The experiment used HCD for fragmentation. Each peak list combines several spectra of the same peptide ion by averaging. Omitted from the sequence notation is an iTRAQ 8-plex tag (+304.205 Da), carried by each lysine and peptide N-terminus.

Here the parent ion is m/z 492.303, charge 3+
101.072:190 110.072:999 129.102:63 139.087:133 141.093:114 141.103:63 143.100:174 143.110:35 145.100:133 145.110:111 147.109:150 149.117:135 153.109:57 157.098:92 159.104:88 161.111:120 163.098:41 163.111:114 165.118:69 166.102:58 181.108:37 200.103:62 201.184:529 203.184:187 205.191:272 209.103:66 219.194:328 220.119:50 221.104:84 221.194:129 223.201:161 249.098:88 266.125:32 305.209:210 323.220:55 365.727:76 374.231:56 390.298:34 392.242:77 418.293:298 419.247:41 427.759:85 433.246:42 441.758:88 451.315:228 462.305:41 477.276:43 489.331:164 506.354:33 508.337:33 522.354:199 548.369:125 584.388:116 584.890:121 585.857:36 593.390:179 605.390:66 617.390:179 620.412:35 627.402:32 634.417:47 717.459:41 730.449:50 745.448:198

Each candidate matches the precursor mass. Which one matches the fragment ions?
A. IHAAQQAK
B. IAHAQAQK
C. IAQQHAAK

Option C, IAQQHAAK.

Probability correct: 0.99
Annotation: 110.072 is imm. H, 418.293 is b1, 451.315 is y1, 305.209 is tag ion, 522.354 is y2, 745.448 is b4, 101.072 is imm. Q, 593.390 is y3, 617.390 is b3, 489.331 is b2, 441.758 is b5++, 365.727 is y4++, 730.449 is y4, 477.276 is b6++, 433.246 is b5-NH3++, 717.459 is a4, 390.298 is a1